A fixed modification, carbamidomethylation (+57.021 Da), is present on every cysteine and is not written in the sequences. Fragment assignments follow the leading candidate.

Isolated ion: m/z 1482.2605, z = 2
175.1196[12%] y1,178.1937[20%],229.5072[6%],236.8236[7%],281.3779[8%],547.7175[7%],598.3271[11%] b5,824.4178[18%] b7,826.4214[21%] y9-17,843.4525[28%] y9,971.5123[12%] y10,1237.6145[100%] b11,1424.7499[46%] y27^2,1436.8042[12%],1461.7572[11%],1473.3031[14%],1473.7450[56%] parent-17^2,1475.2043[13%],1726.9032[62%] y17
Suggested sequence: DVNLRPEQLGDICVGNVLQPGAGAIMAR
Match probability: 90%
Alternative assignments: n/a
Modifications: only the fixed ones
Monoisotopic mass: 2962.5117 Da
Precursor error: -1.8 ppm
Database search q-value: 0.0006
Order not shown by the fragments: V2-R5, P6-E7, Q8-D11, I12-L18, P20-A27

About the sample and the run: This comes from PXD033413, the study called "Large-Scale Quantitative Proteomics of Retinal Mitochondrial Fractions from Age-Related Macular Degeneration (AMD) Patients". Sample source (organism): Homo sapiens. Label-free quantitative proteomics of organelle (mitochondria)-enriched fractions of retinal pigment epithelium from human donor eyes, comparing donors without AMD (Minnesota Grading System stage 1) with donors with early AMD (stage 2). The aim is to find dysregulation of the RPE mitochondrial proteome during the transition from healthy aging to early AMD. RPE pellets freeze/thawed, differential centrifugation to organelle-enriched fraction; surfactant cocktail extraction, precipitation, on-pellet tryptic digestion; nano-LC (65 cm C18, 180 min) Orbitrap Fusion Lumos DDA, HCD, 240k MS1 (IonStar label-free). Recorded for this sample: material: retinal pigment epithelium, organelle-enriched fraction; clinical group: no AMD (Minnesota Grading System stage 1). Proteolytic enzyme: trypsin. Source instrument: Orbitrap Fusion Lumos.